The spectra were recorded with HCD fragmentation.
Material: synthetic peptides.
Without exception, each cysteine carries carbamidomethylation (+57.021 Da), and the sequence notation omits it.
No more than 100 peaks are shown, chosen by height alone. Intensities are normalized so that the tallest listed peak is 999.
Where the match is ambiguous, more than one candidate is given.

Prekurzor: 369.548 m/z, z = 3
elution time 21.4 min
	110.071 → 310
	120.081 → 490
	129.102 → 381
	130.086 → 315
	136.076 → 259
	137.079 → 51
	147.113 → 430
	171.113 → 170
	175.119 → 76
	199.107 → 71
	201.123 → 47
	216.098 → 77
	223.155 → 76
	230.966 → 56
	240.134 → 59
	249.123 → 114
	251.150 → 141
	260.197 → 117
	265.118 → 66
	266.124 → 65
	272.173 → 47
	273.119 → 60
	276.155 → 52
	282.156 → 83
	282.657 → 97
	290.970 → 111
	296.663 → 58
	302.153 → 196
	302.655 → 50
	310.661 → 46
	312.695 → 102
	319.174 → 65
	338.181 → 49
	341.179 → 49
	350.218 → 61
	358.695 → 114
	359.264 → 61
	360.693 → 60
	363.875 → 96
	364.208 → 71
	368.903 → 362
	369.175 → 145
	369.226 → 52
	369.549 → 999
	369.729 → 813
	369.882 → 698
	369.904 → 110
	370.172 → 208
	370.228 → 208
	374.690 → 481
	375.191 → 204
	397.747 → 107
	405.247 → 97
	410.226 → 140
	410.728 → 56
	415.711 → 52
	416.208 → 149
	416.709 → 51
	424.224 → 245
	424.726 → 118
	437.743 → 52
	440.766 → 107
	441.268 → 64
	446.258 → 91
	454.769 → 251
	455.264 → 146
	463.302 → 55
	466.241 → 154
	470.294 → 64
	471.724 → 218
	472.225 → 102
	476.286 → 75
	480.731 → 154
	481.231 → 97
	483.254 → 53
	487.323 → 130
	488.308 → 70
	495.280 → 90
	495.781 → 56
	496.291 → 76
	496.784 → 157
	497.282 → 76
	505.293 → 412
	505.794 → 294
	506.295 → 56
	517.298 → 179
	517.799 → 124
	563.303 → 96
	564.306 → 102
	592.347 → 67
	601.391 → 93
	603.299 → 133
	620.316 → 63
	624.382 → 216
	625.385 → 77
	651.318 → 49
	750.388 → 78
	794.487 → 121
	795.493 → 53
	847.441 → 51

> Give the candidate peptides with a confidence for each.
PTNGLHQVLK - near certain, 99%

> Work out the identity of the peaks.
y1+ 147.113, y2+ 260.197, y3+ 359.264, y4+ 487.323, y5+ 624.382, y5++ 312.695, y7+ 794.487, y7++ 397.747, y8++ 454.769, y9++ 505.293, b2+ 199.107, b5+ 483.254, b6+ 620.316, b6++ 310.661, b7++ 374.690, b8+ 847.441, b8++ 424.224, y1-H2O+ 129.102, y1-NH3+ 130.086, y4-NH3+ 470.294, y8-NH3++ 446.258, y9-H2O++ 496.291, y9-NH3++ 496.784, b8-NH3++ 415.711, a2+ 171.113, a5+ 455.264, prec-NH3+++ 363.875, prec+++ 369.549, internal TN 216.098, internal LH-CO 223.155, internal LH 251.150, internal HQ 266.124, internal TNG 273.119, imm. H 110.071, prec-NH3+++ M+1 364.208, prec+++ M+1 369.882, b7++ M+1 375.191, b8++ M+1 424.726, y9-NH3++ M+1 497.282, y9++ M+1 505.794, y9++ M+2 506.295, y5+ M+1 625.385, y7+ M+1 795.493

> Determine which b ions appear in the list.
b2, b5, b6, b7 and b8.